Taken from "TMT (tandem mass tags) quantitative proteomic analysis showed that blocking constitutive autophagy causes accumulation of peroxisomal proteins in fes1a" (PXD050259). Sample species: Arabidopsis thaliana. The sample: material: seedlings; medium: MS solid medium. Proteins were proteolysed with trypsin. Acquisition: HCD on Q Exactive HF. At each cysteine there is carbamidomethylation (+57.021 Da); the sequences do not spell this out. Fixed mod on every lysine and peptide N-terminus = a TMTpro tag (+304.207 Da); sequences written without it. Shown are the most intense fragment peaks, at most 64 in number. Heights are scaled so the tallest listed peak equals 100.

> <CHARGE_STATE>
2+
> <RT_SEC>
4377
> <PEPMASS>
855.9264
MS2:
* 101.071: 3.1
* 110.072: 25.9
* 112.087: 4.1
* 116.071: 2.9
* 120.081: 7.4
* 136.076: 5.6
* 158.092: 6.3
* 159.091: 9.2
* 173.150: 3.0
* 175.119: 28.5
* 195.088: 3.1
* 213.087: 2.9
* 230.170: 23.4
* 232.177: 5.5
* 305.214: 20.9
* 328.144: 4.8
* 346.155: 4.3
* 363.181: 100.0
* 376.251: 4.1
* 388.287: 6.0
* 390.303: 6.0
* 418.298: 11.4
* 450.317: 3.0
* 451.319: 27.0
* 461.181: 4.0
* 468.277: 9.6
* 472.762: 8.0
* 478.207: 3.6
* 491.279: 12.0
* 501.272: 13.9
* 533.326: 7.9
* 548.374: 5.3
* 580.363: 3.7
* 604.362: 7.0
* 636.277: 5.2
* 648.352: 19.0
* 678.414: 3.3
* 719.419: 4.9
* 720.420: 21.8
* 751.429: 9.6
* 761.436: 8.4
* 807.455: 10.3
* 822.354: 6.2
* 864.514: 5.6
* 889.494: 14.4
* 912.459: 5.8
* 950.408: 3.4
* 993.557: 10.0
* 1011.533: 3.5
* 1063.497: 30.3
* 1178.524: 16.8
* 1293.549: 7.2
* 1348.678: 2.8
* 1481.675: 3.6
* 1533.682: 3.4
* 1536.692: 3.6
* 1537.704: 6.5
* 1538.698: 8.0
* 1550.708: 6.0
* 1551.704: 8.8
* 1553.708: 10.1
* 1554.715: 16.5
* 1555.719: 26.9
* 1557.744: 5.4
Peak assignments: imm Q = 101.071, imm R-NH3 = 112.087, y1-NH3 = 158.092, imm W = 159.091, y1 = 175.119, cleaved tag = 305.214, y3-NH3 = 346.155, y3 = 363.181, a1 = 390.303, b1 = 418.298, y4-NH3 = 461.181, y4 = 478.207, b2 = 533.326, y6 = 636.277, b3 = 648.352, b4 = 761.436, y7 = 822.354, b5 = 889.494, y8 = 950.408, y9 = 1063.497, y10 = 1178.524, y11 = 1293.549, b9 = 1348.678
Suggested sequence: IDDLQWSADGMR
Confidence: confident
Molecular formula: C67[13C]7H116N18[15N]2O24S; Monoisotopic mass: 1709.8368 Da; Precursor mass error: +0.9 ppm; Observed mass: 1709.838 Da; Order not fixed by the main ion series: S7-A8, G10-M11